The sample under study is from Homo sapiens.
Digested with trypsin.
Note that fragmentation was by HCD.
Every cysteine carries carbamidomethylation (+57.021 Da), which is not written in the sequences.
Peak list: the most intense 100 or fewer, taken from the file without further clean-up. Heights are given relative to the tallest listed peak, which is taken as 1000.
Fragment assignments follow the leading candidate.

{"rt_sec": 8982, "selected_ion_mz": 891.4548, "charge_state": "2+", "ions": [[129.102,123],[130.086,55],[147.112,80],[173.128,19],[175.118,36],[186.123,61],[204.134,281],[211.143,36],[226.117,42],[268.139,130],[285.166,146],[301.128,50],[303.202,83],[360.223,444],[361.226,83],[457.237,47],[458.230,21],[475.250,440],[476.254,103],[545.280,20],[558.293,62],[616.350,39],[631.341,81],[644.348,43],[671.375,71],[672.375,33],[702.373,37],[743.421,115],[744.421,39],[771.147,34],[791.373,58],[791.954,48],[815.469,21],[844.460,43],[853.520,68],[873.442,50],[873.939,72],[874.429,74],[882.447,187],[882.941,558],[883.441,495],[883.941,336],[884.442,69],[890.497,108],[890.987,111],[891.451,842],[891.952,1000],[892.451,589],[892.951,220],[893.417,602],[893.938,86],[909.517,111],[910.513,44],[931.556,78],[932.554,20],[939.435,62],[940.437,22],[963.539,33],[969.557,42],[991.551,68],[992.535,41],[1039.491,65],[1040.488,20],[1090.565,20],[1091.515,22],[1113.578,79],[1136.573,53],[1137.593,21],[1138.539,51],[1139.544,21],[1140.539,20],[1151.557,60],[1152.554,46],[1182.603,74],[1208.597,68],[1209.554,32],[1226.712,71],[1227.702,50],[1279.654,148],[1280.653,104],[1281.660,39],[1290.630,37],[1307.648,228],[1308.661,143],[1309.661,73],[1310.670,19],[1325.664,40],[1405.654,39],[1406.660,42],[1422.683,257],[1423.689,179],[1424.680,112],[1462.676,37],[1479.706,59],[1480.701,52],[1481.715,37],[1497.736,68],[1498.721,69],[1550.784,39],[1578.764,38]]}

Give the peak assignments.
y(1)-H2O (129.10) | y(1)-NH3 (130.09) | y(1) (147.11) | y(2)-H2O (186.12) | y(2) (204.13) | b(2)-NH3 (268.14) | b(2) (285.17) | y(3) (303.20) | y(4) (360.22) | y(4) isotope (361.23) | y(5)-NH3 (458.23) | y(5) (475.25) | y(5) isotope (476.25) | b(4) (545.28) | y(7) (631.34) | b(5) (644.35) | b(6) (743.42) | b(6) isotope (744.42) | y(8) (791.37) | b(7) (844.46) | precursor-H2O 2+ (882.45) | precursor-NH3 2+ (882.94) | precursor-NH3 2+ isotope (883.44) | precursor-NH3 2+ 2nd isotope (883.94) | precursor-NH3 2+ 3rd isotope (884.44) | precursor 2+ (891.45) | precursor 2+ isotope (891.95) | precursor 2+ 2nd isotope (892.45) | precursor 2+ 3rd isotope (892.95) | a(8) (963.54) | b(8) (991.55) | y(10) (1039.49) | y(10) isotope (1040.49) | y(11) (1138.54) | y(11) isotope (1139.54) | y(11) 2nd isotope (1140.54) | b(9) (1151.56) | b(9) isotope (1152.55) | b(10) (1208.60) | a(11) (1279.65) | a(11) isotope (1280.65) | a(11) 2nd isotope (1281.66) | b(11)-NH3 (1290.63) | b(11) (1307.65) | b(11) isotope (1308.66) | b(11) 2nd isotope (1309.66) | b(11) 3rd isotope (1310.67) | b(12)-NH3 (1405.65) | b(12)-NH3 isotope (1406.66) | b(12) (1422.68) | b(12) isotope (1423.69) | b(12) 2nd isotope (1424.68) | b(13)-NH3 (1462.68) | b(13) (1479.71) | b(13) isotope (1480.70) | b(13) 2nd isotope (1481.72) | y(14) (1497.74) | a(14) (1550.78) | b(14) (1578.76)

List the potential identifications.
{"QRPYVVTFCGVN[+0.9840]GVGK": 0.99}

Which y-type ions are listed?
y1, y2, y3, y4, y5, y7, y8, y10, y11 and y14.

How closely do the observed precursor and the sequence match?
m/z calculated: 891.4538. Resulting error: +1.1 ppm.

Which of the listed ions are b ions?
b2, b4, b5, b6, b7, b8, b9, b10, b11, b12, b13 and b14.

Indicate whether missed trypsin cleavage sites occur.
Missed sites: 0.